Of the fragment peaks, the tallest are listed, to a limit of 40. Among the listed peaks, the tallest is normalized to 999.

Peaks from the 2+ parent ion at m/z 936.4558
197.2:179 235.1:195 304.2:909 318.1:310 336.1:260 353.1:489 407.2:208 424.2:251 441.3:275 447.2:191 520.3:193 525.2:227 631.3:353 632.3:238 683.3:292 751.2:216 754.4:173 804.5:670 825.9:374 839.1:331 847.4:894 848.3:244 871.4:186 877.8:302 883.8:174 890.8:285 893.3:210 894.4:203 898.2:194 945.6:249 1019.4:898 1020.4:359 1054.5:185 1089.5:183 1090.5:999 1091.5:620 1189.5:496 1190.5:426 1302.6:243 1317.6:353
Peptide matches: {"YATYALVAGN[Deamidated]TDVLDER": "95%"}
Formula: C82H126N20O30 | Calculated mass: 1870.8949 Da | Matched intensity: 55% | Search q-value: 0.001 | Protein match: Allophycocyanin, beta subunit (Tery_3835, Q10XZ6) | Taxon: Trichodesmium erythraeum | Measured neutral mass: 1870.897 Da
What each peak is:
235.1	b2
304.2	y2
318.1	b3-H2O
336.1	b3
631.3	y5
683.3	b6
754.4	a7
847.4	y7
848.3	y7 M+1
1019.4	y9
1020.4	y9 M+1
1090.5	y10
1091.5	y10 M+1
1189.5	y11
1190.5	y11 M+1
1302.6	y12

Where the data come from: Taxonomy: Trichodesmium erythraeum IMS101. Experimental condition: strain: IMS101. The enzyme used for digestion was trypsin. MS/MS acquired on Orbitrap Fusion. The fragment scans are low resolution (about ±0.5 m/z).